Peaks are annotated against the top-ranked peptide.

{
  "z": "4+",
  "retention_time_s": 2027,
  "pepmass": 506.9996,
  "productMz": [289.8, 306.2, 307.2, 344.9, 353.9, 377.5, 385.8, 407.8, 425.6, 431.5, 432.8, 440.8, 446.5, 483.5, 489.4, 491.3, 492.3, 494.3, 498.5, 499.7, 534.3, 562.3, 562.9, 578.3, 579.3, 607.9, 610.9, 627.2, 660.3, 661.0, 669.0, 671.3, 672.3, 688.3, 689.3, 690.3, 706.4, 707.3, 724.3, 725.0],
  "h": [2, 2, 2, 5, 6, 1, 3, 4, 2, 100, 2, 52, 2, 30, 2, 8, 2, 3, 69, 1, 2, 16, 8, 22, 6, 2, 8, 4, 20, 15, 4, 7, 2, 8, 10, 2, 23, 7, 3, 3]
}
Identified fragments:
- b11(3+), 440.8
- b12(3+), 483.5
- y6, 706.4
- y5, 578.3
- b11(2+), 660.3
- b9(2+), 562.3
- y6-NH3, 689.3
- b10(2+), 610.9
- y6-H2O, 688.3
- y4, 491.3
- y6 iso1, 707.3
- y5 iso1, 579.3
- y6(2+), 353.9
- b12(2+), 724.3
- y6-NH3 iso1, 690.3
- y4 iso1, 492.3
Putative peptide: KYEIKEGDC[+57.0215]PVQSGKTW
Chance of being right: 99%
Other possibilities: none in contention
Modifications: carbamidomethylation on C9
Formula: C89H137N23O29S
Mass error: +1.0 ppm
Matched intensity: 48%
Protein: Kininogen-1 (KNG1, P01042)
Location: 75-91
Species: Homo sapiens

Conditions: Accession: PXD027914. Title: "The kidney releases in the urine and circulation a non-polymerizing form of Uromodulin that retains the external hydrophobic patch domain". Taxonomy: Homo sapiens. Sample conditions: method: Orbitrap Fusion Lumos, chymotrypsin digest, CID. Protease for the digest: chymotrypsin. MS2 fragmentation method: CID. Expect fragment mass errors of up to 0.5 m/z.